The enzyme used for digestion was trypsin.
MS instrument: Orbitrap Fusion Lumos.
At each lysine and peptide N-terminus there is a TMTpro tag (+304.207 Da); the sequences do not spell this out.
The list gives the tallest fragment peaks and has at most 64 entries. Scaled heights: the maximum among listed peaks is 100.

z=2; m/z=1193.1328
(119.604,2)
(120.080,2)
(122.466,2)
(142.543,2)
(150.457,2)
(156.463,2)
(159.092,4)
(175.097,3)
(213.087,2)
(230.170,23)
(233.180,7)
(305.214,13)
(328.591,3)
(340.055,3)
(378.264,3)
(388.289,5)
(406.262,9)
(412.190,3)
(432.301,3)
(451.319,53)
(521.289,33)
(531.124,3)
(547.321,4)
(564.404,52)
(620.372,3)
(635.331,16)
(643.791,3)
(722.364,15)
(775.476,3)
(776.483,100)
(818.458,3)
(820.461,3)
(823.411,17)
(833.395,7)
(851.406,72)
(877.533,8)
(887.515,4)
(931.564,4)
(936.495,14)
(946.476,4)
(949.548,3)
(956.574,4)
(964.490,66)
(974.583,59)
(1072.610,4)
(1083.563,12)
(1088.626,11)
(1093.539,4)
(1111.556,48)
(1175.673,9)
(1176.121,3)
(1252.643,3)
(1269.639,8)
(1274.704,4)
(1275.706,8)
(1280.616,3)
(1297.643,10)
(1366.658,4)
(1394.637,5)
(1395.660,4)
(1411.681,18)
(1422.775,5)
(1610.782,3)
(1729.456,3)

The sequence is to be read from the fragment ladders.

Precursor m/z = 1193.1328, charge = 2+, neutral mass = 2384.251 Da.

y ladder, read from the C-terminal end, beginning with water plus a proton (19.018):
y1 451.319: +432.301 = K(+304.21)
y2 564.404: +113.085 = L/I
y4 776.483: +212.079 = possibly D + P
y5 877.533: +101.050 = T
y6 974.583: +97.050 = P
y7 1088.626: +114.043 = N
y8 1274.704: +186.078 = W
Between the last y ion and the whole peptide (MH+): 1110.55 = a stretch of undetermined residues

In the b series, reading runs from the N-terminus and begins at a proton (1.007):
b1 406.262: +405.255 = T with the terminal +304.21
b2 521.289: +115.027 = D
b3 635.331: +114.042 = N
b4 722.364: +87.033 = S
b5 851.406: +129.042 = E
b6 964.490: +113.084 = L/I
b7 1111.556: +147.066 = F
b8 1297.643: +186.087 = W
b9 1411.681: +114.038 = N

The steps fix TDNSELFWNPT[gap 212.079]LK, where a mass stands for residues that they leave open. L stands for leucine or isoleucine, which have the same mass.

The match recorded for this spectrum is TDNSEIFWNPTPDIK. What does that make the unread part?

212.079 Da is PD, whose residues add up to 212.080.
Total: 2384.251 Da calculated, 2384.251 Da from the precursor.

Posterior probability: 0.99
Annotated peaks:
  120.08 F immonium
  159.09 W immonium
  213.09 internal PD
  305.21 whole tag
  378.26 a1
  406.26 b1
  451.32 y1
  521.29 b2
  564.40 y2
  635.33 b3
  722.36 b4
  776.48 y4
  823.41 a5
  833.40 b5-H2O
  851.41 b5
  877.53 y5
  936.50 a6
  946.48 b6-H2O
  956.57 y6-H2O
  964.49 b6
  974.58 y6
  1083.56 a7
  1088.63 y7
  1093.54 b7-H2O
  1111.56 b7
  1269.64 a8
  1274.70 y8
  1280.62 b8-NH3
  1297.64 b8
  1411.68 b9